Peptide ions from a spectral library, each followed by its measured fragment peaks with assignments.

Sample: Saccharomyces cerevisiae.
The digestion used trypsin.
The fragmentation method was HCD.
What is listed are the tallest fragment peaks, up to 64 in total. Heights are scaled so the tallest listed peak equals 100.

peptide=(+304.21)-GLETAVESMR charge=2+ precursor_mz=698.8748
	110.07,12%
	158.09,7% (y1-NH3)
	175.12,27% (y1)
	178.39,29%
	178.40,12%
	219.08,5%
	230.17,14%
	233.18,5%
	289.13,6% (y2-NH3)
	305.21,13% (cleaved tag)
	306.16,5% (y2)
	344.20,3%
	362.23,6% (b1)
	375.18,5% (y3-H2O)
	376.16,5% (y3-NH3)
	379.72,3%
	390.30,5%
	393.19,25% (y3)
	418.30,4%
	451.32,12%
	475.32,4% (b2)
	484.26,5%
	544.32,4%
	546.36,4%
	548.37,8%
	549.38,9%
	604.36,9% (b3)
	652.91,4%
	666.89,4%
	676.86,4%
	689.45,5%
	689.87,7% (precursor-H2O(2+))
	692.34,5% (y6)
	705.41,9% (b4)
	748.45,4% (a5)
	776.45,27% (b5)
	793.39,25% (y7)
	830.46,9%
	848.49,11%
	875.52,7% (b6)
	922.43,9% (y8)
	958.54,3%
	1004.56,5% (b7)
	1073.58,6% (b8-H2O)
	1091.59,5% (b8)
	1092.53,11%
	1146.54,4%
	1164.57,7%
	1167.58,14%
	1217.59,6%
	1218.58,14%
	1221.59,9%
	1222.59,9%
	1223.59,13%
	1234.61,24%
	1235.61,90%
	1238.62,34%
	1239.62,68%
	1239.73,4%
	1241.62,100%
	1241.73,6%
	1264.60,5%
	1267.61,6%
	1269.62,8%
ID confidence: confident, 99%

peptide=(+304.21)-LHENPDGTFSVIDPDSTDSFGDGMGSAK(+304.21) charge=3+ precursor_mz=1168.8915
	149.51,11%
	149.52,22%
	149.53,16%
	149.53,40%
	149.53,48%
	149.54,24%
	149.54,13%
	149.55,16%
	149.55,15%
	178.38,14%
	178.39,58%
	178.40,100%
	178.40,41%
	178.41,13%
	213.09,25% (PD internal)
	328.11,13% (DPD internal)
	336.43,13%
	399.72,34% (b4(2+))
	418.30,29% (b1)
	421.56,12%
	448.25,21% (b5(2+))
	451.32,47% (y1)
	466.48,11%
	505.77,41% (b6(2+))
	516.19,25% (PDSTD internal)
	522.36,17% (y2)
	527.36,13% (a2)
	534.27,26% (b7(2+))
	555.36,39% (b2)
	562.79,13%
	566.79,11%
	575.79,69% (b8-H2O(2+))
	584.80,27% (b8(2+))
	609.39,29% (y3)
	649.33,12% (b9-H2O(2+))
	649.36,11%
	649.83,21%
	666.41,51% (y4)
	683.84,21%
	684.40,31% (b3)
	692.84,80% (b10-H2O(2+))
	701.85,37% (b10(2+))
	742.38,39% (b11-H2O(2+))
	797.44,12%
	798.44,89% (b4)
	811.68,11%
	854.47,65% (y6)
	865.44,17% (b13(2+))
	932.43,13%
	969.50,22% (y7)
	974.40,12%
	976.01,11%
	1010.52,41% (b6)
	1026.52,49% (y8)
	1150.58,14% (b8-H2O)
	1173.58,15% (y9)
	1260.62,32% (y10)
	1312.57,14%
	1375.65,18% (y11)
	1483.75,20% (b11-H2O)
	1501.77,13% (b11)
	1730.87,24%
	1744.09,12%
	1775.80,18% (y15)
ID confidence: confident, 99%